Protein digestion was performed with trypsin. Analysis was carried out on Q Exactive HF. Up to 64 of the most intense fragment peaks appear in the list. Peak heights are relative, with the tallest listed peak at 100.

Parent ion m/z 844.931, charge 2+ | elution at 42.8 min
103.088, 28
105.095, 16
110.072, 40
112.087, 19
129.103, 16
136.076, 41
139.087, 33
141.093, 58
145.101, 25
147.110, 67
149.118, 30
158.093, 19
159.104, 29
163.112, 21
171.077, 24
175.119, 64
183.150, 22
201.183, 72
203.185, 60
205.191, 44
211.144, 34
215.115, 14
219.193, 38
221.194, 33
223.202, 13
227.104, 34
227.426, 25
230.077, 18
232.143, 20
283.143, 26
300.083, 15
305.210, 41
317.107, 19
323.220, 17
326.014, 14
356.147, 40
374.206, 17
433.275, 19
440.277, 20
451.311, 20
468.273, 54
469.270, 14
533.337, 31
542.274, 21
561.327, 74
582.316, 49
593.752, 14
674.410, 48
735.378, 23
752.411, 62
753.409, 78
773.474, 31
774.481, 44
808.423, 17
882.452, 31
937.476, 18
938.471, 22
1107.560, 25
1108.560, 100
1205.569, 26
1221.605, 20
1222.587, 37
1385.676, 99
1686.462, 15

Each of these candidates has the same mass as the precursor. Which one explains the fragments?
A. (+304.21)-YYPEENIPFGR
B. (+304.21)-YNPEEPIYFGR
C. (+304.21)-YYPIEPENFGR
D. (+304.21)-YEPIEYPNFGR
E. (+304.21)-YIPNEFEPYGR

B fits best. Totals of matched b and y ions: 4 for A, 9 for B, 4 for C, 4 for D and 4 for E.

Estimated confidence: very strong, 99%
Fragment assignments: y(1) (175.12) | y(2) (232.14) | y(4) (542.27) | y(6) (752.41) | y(9) (1107.56) | y(10) (1221.61) | b(1) (468.27) | b(2) (582.32) | b(4) (808.42) | y(1)-NH3 (158.09) | y(2)-NH3 (215.12) | y(6)-NH3 (735.38) | a(1) (440.28) | int(PEE) (356.15) | int(PIY) (374.21) | imm R-NH3 (112.09) | imm Y (136.08)